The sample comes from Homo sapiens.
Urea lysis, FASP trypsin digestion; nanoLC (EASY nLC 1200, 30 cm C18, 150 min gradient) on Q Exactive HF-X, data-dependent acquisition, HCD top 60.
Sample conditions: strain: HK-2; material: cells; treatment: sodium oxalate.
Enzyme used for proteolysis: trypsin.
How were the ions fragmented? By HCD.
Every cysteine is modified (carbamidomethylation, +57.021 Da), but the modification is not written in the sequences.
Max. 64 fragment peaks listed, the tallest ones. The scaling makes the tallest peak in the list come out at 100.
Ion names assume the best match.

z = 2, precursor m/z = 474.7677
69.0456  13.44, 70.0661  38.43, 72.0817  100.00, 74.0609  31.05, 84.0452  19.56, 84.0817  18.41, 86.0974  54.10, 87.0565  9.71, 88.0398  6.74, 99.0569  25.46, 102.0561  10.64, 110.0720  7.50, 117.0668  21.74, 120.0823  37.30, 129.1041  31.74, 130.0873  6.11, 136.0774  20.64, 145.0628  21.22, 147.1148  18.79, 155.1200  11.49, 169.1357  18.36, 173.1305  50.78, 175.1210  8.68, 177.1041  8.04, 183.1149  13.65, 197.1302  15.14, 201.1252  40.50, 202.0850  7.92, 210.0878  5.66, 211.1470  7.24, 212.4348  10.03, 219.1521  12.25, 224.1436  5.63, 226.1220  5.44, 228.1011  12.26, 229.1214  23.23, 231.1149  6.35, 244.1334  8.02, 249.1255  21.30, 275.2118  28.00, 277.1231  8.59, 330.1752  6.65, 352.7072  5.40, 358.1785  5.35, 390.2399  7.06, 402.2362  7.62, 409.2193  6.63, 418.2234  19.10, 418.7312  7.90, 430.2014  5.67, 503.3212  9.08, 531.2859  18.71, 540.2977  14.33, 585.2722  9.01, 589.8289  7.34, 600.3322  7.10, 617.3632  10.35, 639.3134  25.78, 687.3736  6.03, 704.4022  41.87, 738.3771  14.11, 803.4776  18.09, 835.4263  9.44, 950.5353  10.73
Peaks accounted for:
175.1210 y1 +R
639.3134 y5
738.3771 y6 +V
835.4263 y7 +P
418.2234 y7^2
211.1470 b2 +IP
687.3736 b6
409.2193 y7-H2O^2
70.0661 immonium P
72.0817 immonium V
74.0609 immonium T
84.0452 immonium E-H2O
86.0974 immonium L/I
102.0561 immonium E
120.0823 immonium F
Peptide call: IPVTFESR (0.65) or none of these (0.35)
Measured neutral mass: 947.521 Da